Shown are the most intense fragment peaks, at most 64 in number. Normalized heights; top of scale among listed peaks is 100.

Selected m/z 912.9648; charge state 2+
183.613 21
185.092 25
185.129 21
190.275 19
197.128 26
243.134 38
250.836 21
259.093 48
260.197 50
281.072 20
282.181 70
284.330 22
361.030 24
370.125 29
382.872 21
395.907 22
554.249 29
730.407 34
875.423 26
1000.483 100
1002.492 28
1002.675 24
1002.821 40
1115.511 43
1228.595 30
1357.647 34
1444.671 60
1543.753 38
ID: PAIVSEIDGYVSFGSQR
How sure: 0.90
Not ruled out: none close
Mods: none
Elemental formula: C81H125N21O27
Theoretical neutral mass: 1823.9054 Da
Precursor error: +5.3 ppm
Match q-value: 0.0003
Source protein: DNA-directed RNA polymerase subunit beta' (rpoC, Q8KG14)
Residues: 1211-1227
Taxon: Chlorobaculum tepidum
Neutral mass: 1823.915 Da
Explained peaks:
  1000.483 y9
  282.181 b3
  1444.671 y13
  1115.511 y10
  1357.647 y12
  1228.595 y11

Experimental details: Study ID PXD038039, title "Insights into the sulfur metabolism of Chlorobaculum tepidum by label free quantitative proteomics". Derived from Chlorobaculum tepidum TLS. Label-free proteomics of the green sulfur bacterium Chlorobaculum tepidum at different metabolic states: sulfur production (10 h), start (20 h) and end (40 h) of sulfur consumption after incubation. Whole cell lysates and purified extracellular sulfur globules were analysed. Experimental condition: material: whole cell lysate; time: 40 hours post incubation. The sample was digested using trypsin. For these spectra the fragmentation method was HCD.